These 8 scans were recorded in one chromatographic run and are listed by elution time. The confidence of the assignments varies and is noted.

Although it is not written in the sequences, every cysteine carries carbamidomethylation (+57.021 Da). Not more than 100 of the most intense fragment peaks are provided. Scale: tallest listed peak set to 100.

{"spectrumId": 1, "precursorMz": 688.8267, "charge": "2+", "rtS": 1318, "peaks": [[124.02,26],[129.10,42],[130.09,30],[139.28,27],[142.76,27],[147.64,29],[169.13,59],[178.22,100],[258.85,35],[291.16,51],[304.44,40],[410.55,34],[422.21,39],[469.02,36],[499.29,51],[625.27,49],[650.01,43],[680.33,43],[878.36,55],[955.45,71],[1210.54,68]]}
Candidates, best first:
#1 RDVKPDEDMSGK - 90%
Monoisotopic mass: 1375.6402 Da
Peak assignments: y(1)-H2O at 129.10; y(1)-NH3 at 130.09; y(3) at 291.16; y(4) at 422.21; b(4) at 499.29; precursor-NH3++ at 680.33; y(8) at 878.36; b(8) at 955.45

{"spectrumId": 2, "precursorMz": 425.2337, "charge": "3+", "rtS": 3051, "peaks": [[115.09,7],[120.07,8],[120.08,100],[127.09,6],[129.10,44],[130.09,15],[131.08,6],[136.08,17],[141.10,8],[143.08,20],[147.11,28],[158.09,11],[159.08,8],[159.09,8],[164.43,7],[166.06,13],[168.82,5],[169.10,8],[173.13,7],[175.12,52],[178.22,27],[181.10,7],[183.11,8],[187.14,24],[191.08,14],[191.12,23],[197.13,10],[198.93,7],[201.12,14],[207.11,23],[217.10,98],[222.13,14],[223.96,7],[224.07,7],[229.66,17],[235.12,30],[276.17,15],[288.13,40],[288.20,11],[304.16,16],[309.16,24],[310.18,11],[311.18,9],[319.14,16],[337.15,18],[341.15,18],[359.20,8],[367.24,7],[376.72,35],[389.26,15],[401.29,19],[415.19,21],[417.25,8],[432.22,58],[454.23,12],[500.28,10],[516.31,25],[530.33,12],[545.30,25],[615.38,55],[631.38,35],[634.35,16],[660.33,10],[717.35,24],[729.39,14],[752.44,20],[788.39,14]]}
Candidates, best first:
#1 FKLPAGDLQER - 99%
Monoisotopic mass: 1272.6826 Da
Peak assignments: Imm-F at 120.08; y(1)-NH3 at 158.09; y(1) at 175.12; b(2) at 276.17; y(2) at 304.16; internal-PAGD at 341.15; b(3) at 389.26; y(3)-NH3 at 415.19; y(3) at 432.22; internal-PAGDL at 454.23; y(4) at 545.30; y(5) at 660.33; y(6) at 717.35; b(7) at 729.39; y(7) at 788.39

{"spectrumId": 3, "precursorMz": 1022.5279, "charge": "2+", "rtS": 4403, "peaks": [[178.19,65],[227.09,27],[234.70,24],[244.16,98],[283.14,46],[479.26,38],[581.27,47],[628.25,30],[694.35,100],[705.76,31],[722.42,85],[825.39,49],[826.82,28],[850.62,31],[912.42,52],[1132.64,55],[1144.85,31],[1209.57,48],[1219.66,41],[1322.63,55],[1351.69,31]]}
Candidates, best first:
#1 NLESHLMSPAEIPGQPVPK - 90%
Monoisotopic mass: 2043.0459 Da
Peak assignments: y(2) at 244.16; internal-PGQ at 283.14; internal-PGQPV at 479.26; b(5) at 581.27; b(6) at 694.35; y(7) at 722.42; b(7) at 825.39; b(8) at 912.42; y(11) at 1132.64; b(11) at 1209.57; y(12) at 1219.66; b(12) at 1322.63

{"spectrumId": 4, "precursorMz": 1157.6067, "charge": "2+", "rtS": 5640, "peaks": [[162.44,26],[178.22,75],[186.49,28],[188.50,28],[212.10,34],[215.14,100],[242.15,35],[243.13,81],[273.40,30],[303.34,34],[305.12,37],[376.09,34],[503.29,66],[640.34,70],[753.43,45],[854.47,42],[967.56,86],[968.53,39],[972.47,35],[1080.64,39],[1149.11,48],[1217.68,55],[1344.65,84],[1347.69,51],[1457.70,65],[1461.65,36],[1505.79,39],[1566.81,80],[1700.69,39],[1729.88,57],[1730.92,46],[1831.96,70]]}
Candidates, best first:
#1 EILQTYGYEHILTLHNLEK - 99%
Monoisotopic mass: 2313.2005 Da
Peak assignments: a(2) at 215.14; internal-LQ at 242.15; b(2) at 243.13; y(4) at 503.29; y(5) at 640.34; y(6) at 753.43; y(7) at 854.47; y(8) at 967.56; y(9) at 1080.64; precursor-NH3++ at 1149.11; y(10) at 1217.68; y(13) at 1566.81; y(14) at 1729.88

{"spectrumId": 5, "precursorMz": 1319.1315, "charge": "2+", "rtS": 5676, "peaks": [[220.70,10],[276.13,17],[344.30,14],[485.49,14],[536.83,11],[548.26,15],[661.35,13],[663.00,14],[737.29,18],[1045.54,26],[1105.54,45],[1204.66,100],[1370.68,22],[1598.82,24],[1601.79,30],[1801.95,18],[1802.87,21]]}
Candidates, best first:
#1 SDFQCVVGFGGIHSTPSTVLSDQAK - 60%
Peak assignments: y(5) at 548.26; y(6) at 661.35; b(6) at 737.29; y(10) at 1045.54; y(13) at 1370.68

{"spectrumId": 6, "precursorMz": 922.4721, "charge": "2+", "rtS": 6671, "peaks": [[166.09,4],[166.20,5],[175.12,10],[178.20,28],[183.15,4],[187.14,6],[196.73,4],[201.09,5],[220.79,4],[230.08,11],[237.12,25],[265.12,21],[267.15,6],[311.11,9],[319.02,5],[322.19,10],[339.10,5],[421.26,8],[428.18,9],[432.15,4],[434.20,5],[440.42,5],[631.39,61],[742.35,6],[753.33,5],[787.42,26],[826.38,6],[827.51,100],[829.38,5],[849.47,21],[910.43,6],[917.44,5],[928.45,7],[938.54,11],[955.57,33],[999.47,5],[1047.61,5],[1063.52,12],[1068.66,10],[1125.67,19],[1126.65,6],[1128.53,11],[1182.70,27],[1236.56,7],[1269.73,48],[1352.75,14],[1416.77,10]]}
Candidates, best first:
#1 TYYM(ox)SGGLQPVPIVFR - 99%
Monoisotopic mass: 1842.9338 Da
Peak assignments: y(1) at 175.12; a(2) at 237.12; b(2) at 265.12; internal-YM(ox) at 311.11; y(2) at 322.19; y(3) at 421.26; b(3) at 428.18; y(5) at 631.39; y(7) at 827.51; y(8)-NH3 at 938.54; y(8) at 955.57; y(9) at 1068.66; y(10) at 1125.67; y(11) at 1182.70; y(12) at 1269.73; y(13) at 1416.77

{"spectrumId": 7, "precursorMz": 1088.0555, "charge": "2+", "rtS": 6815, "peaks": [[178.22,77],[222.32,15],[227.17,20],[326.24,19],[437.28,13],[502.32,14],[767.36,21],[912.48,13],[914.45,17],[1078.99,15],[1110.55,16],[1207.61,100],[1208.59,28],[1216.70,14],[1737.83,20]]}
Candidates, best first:
#1 ILVIDANDNPPVFSQDVYR - 90%
Monoisotopic mass: 2174.1008 Da
Peak assignments: b(2) at 227.17; b(3) at 326.24; y(6) at 767.36; y(7) at 914.45; y(9) at 1110.55; y(10) at 1207.61

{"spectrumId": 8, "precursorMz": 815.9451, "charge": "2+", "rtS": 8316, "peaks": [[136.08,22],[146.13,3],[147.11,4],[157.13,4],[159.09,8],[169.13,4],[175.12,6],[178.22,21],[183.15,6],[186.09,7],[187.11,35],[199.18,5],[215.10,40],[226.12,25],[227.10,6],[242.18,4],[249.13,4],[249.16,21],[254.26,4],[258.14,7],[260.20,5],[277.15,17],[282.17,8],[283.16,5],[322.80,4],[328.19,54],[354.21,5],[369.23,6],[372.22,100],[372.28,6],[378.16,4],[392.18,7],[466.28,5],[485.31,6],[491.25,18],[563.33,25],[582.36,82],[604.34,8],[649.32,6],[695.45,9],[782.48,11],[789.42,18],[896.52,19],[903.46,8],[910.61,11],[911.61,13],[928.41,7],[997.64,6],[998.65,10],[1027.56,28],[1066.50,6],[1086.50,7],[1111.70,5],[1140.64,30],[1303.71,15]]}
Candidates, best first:
#1 DVLYLMNSIPLPQK - 99%
Monoisotopic mass: 1629.8800 Da
Peak assignments: Imm-Y at 136.08; y(1) at 147.11; a(2) at 187.11; b(2) at 215.10; internal-PQ at 226.12; internal-LY-CO at 249.16; y(2)-NH3 at 258.14; internal-LY at 277.15; b(3) at 328.19; y(3)-H2O at 354.21; y(3) at 372.22; y(4) at 485.31; b(4) at 491.25; y(5) at 582.36; b(5) at 604.34; y(6) at 695.45; y(7) at 782.48; y(8) at 896.52; y(9) at 1027.56; y(10) at 1140.64; y(11) at 1303.71

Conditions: The sample is from Homo sapiens. The sample: material: retinal pigment epithelium, organelle-enriched fraction; clinical group: no AMD (Minnesota Grading System stage 1). Enzyme used for proteolysis: trypsin. Instrument used: Orbitrap Fusion Lumos.